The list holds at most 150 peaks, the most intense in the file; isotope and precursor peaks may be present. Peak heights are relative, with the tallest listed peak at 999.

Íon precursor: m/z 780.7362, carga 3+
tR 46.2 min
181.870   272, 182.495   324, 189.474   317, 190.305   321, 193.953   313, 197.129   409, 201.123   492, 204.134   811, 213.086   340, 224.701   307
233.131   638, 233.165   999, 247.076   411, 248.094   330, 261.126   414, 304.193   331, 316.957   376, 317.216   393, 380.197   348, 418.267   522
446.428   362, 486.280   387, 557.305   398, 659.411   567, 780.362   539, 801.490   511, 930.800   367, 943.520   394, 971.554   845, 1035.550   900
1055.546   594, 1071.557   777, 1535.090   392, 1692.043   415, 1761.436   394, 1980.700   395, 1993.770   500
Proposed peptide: FIQTGIAEANM(+15.99)ISM(+15.99)AAGLATIGK
Confidence in the match: probable
PTMs: oxidation on M11 and oxidation on M14; Molecular formula: C101H170N26O33S2; Matched intensity: 35%; Species: Chlorobaculum tepidum; Stretches of unproven order: F1-I12, S13-M14, G17-A19, G22-K23
Marked peaks: 201.123 -> y4-NH3(2+), 204.134 -> y2, 233.165 -> a2, 317.216 -> y3, 418.267 -> y4, 659.411 -> y7, 801.490 -> y9, 971.554 -> y11-CH4SO, 1035.550 -> y11

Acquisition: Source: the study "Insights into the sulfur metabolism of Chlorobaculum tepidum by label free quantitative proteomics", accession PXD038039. This sample is of Chlorobaculum tepidum TLS origin. Sample details: material: extracellular sulfur globules; time: 40 hours post incubation. Digest: trypsin. Peptide fragmentation: HCD.